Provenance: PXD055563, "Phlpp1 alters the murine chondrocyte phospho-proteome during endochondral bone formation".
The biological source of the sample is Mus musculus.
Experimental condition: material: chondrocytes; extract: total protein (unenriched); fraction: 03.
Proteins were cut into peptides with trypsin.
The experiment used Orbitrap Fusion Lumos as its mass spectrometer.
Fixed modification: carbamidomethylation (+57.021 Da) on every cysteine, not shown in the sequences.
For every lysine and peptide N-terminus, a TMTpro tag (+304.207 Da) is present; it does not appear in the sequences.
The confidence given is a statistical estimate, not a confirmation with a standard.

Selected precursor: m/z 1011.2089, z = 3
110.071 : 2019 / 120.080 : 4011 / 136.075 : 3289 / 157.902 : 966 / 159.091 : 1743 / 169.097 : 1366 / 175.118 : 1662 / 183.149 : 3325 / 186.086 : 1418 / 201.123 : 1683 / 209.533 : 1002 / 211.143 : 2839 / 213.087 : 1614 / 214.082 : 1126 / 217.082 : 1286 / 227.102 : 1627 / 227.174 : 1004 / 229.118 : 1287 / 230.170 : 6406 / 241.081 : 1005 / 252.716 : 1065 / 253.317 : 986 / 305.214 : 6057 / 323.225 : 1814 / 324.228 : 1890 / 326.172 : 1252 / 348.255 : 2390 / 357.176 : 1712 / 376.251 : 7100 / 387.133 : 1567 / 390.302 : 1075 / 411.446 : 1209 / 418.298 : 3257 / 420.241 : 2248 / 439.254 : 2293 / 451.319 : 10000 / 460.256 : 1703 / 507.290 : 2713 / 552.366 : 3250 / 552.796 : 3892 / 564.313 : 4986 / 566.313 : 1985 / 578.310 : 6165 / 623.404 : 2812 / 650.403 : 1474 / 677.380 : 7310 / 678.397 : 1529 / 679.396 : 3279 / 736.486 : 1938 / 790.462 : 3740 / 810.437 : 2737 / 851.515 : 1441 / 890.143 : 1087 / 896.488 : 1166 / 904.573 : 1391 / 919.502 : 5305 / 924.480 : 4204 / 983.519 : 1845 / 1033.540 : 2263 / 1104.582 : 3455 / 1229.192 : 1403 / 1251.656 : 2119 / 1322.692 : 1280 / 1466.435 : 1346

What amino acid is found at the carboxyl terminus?
Lysine, written K.

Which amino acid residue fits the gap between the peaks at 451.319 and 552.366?
The difference is 101.047, which corresponds to threonine (T), residue mass 101.048.

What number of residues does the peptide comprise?
22 residues in total.

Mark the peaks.
y1 +K 451.319
y2 +T 552.366
y3 +A 623.404
y4 +L 736.486
y5 +D 851.515
b1 +A 376.251
b3 +SD 578.310
b4 +V 677.380
b5 +L 790.462
b6 +E 919.502
b7 +N 1033.540
b8 +A 1104.582
b9 +F 1251.656
b10 +A 1322.692
a1 348.255
internal-AP 169.097
internal-PL-CO 183.149
internal-NA 186.086
internal-LD-CO 201.123
internal-PL 211.143
internal-LL 227.174
internal-LD 229.118
internal-PLL 324.228
internal-LEN 357.176
internal-PLLD 439.254
Imm-F 120.080
Imm-Y 136.075
cleaved tag 305.214

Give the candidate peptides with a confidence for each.
ASDVLENAFAPLLDEQYDLATK
Confidence in the match: firm, 99%
Runners-up: nothing close

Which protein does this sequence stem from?
Golgi phosphoprotein 3 (Golph3, Q9CRA5), residues 245 to 266.

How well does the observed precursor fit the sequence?
The calculated m/z equals 1011.2088; accordingly, the error equals +0.1 ppm.

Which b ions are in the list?
b1, b3, b4, b5, b6, b7, b8, b9 and b10.